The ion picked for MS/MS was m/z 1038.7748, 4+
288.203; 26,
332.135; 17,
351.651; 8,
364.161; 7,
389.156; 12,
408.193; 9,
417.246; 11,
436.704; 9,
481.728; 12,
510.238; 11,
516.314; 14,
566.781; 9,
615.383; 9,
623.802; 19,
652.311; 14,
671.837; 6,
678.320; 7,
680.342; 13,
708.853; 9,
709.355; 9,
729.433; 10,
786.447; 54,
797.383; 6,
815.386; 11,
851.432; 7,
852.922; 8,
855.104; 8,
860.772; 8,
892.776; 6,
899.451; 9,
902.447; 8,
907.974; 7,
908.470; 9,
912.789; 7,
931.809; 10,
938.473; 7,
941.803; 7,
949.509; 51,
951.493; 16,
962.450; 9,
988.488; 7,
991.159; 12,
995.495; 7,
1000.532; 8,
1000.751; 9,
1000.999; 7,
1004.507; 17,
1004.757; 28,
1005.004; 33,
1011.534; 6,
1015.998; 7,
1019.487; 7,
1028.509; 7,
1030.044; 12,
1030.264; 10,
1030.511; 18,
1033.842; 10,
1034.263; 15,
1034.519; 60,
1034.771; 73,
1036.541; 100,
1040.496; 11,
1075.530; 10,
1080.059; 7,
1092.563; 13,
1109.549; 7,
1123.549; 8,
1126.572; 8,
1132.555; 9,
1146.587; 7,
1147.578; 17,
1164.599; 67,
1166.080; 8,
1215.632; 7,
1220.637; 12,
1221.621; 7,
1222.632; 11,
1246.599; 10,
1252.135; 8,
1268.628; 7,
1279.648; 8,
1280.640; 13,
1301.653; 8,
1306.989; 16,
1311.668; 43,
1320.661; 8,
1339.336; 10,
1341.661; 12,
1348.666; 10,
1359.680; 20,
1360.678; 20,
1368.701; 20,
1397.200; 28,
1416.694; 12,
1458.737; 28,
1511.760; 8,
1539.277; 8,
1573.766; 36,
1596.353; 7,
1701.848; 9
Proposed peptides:
1. HPDSHQLFIGNLPHEVD(cam)KSELKDFFQSYGNVVELR [long shot]
2. HPDSHQLFIGNLPHEVDK(cam)SELKDFFQSYGNVVELR [long shot]
3. HPDSHQLFIGNLPH(cam)EVDKSELKDFFQSYGNVVELR [long shot]
4. HPDSHQLFIGNLPHEVDKSE(cam)LKDFFQSYGNVVELR [long shot]
The doubt is over which residue is modified.
Identified fragments for the leading candidate:
ion	m/z
y2	288.203
b3-H2O	332.135
b6(2+)	351.651
int PHE	364.161
b7(2+)	408.193
y3	417.246
b8(2+)	481.728
int FFQS	510.238
y4	516.314
b10(2+)	566.781
y5	615.383
b11(2+)	623.802
b12-NH3(2+)	671.837
int PDSHQL	678.320
b12(2+)	680.342
y6	729.433
y7	786.447
b7	815.386
y14(2+)	851.432
b15-H2O(2+)	852.922
y22(3+)	899.451
b16-H2O(2+)	902.447
y15(2+)	907.974
y15(2+) isotope	908.470
y23(3+)	931.809
y8	949.509
b8	962.450
y34(4+)	1004.507
y34(4+) isotope	1004.757
y34(4+) 2nd isotope	1005.004
precursor-H2O(4+)	1034.263
precursor-NH3(4+)	1034.519
precursor-NH3(4+) isotope	1034.771
y9	1036.541
b9	1075.530
y18(2+)	1080.059
b10	1132.555
y10-H2O	1146.587
y10-NH3	1147.578
y10	1164.599
y19(2+)	1166.080
y20(2+)	1215.632
b11	1246.599
y11	1311.668
b12-H2O	1341.661
y22(2+)	1348.666
b12	1359.680
b12 isotope	1360.678
y23(2+)	1397.200
y12	1458.737
y26(2+)	1539.277
y13	1573.766
y14	1701.848

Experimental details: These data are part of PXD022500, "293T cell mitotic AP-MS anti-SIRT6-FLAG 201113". Sample origin: Homo sapiens. The sample: strain: HEK293T; material: cells; treatment: paclitaxel (mitotic arrest); time: mitosis; medium: DMEM with 10% fetal bovine serum; extract: anti-FLAG immunoprecipitation, in-gel digest. Protease: trypsin. Instrument: Q Exactive HF (fragmentation by HCD).